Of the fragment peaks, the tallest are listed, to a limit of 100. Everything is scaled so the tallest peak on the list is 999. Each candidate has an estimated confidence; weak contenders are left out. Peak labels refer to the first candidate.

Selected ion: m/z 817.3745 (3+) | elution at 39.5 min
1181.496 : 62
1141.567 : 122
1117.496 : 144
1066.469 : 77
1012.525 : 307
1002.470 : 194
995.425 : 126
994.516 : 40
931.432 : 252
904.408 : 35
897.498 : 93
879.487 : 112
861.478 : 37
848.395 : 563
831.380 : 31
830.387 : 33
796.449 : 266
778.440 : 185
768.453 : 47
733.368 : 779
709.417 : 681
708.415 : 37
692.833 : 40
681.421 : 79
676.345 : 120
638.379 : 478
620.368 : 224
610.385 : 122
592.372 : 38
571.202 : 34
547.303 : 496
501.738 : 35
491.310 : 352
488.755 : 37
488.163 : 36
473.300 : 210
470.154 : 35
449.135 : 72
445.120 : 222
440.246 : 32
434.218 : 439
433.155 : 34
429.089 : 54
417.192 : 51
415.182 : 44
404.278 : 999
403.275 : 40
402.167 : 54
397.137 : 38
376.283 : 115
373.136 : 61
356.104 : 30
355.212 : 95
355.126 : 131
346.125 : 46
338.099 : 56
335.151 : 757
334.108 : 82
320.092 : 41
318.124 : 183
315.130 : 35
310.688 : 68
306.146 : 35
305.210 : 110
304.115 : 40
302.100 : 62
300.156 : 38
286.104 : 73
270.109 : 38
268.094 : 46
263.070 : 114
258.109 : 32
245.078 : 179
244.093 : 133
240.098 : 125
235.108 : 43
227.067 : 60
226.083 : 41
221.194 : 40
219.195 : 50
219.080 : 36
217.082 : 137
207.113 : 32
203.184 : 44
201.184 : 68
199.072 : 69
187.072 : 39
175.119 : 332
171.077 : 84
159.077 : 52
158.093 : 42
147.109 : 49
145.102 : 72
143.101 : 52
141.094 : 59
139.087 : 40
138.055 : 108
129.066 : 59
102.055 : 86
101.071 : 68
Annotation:
  175.119 y(1)
  335.151 y(2)
  434.218 y(3)
  547.303 y(4)
  676.345 y(5)
  733.368 y(6)
  848.395 y(7)
  995.425 y(8)
  1066.469 y(9)
  1181.496 y(10)
  404.278 b(1)
  491.310 b(2)
  638.379 b(3)
  709.417 b(4)
  796.449 b(5)
  897.498 b(6)
  1012.525 b(7)
  1141.567 b(8)
  158.093 y(1)-NH3
  318.124 y(2)-NH3
  417.192 y(3)-NH3
  830.387 y(7)-H2O
  931.432 y(8)-CH4SO
  1002.470 y(9)-CH4SO
  1117.496 y(10)-CH4SO
  473.300 b(2)-H2O
  620.368 b(3)-H2O
  778.440 b(5)-H2O
  879.487 b(6)-H2O
  994.516 b(7)-H2O
  376.283 a(1)
  610.385 a(3)
  681.421 a(4)
  768.453 a(5)
  159.077 internal-AS
  187.072 internal-DA
  199.072 internal-TD-H2O
  207.113 internal-SF-CO
  217.082 internal-TD
  219.080 internal-AM(ox)
  227.067 internal-DE-H2O
  235.108 internal-SF
  240.098 internal-EQ-H2O
  244.093 internal-QD
  245.078 internal-DE
  258.109 internal-EQ
  263.070 internal-M(ox)D
  286.104 internal-STD-H2O
  300.156 internal-GEL
  302.100 internal-DGE
  304.115 internal-STD
  306.146 internal-SFA
  315.130 internal-QDA
  320.092 internal-M(ox)DG
  334.108 internal-DAM(ox)
  346.125 internal-TDE
  355.126 internal-DEQ-H2O
  373.136 internal-DEQ
  415.182 internal-DGEL
  433.155 internal-STDE
  449.135 internal-DAM(ox)D
  488.163 internal-DEQD
  101.071 Imm-Q
  102.055 Imm-E
  305.210 tag ion
  831.380 y(7)-H2O iso1
Match: (itraq8)-VSFASTDEQDAM(ox)DGELVC(cam)R (very strong)
Chemical formula: C93[13C]7H160N27[15N]O39S2 | Mass error: -1.1 ppm | Matched intensity: 86% | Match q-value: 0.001 | Protein match: Exportin 7 (Xpo7, F1LQM9) | Order taken from the database: none

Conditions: This one is from Rattus rattus. Sample details: material: INS-1E insulinoma cells; strain: INS-1E. Digestion protease: trypsin. Mass spectrometer LTQ Orbitrap Velos, fragmentation HCD.